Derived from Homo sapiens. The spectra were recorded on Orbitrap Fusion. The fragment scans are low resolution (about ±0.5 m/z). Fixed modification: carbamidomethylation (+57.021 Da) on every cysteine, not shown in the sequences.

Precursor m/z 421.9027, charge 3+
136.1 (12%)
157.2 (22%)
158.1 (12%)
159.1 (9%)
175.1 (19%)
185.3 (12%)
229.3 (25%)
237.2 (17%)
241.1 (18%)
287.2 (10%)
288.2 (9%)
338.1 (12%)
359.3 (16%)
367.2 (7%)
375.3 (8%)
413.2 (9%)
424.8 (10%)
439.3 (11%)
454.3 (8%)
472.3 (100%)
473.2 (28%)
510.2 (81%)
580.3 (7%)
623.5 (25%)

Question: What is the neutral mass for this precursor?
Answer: Taking the proton mass 1.00728 off the m/z and then multiplying by 3 gives 1262.686 Da.

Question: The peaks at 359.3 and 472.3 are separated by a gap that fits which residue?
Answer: gap=113.0; residue=leucine or isoleucine (L/I); residue mass=113.1

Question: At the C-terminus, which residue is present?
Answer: Arginine, i.e. R.

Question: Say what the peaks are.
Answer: y1 (175.1); y2 (288.2); y3 (359.3); y4 (472.3); b2 (287.2); y1-18 (157.2); y4-18 or y7(2+) (454.3); imm. W (159.1); y4 iso1 (473.2)

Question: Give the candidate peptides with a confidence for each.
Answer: [+42.0106]-MLAFTWIALR (95%)

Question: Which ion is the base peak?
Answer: The ion observed at m/z 472.3 is y4. It represents the last 4 residues (IALR), charge 1+.

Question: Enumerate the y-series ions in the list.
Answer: y1, y2, y3 and y4.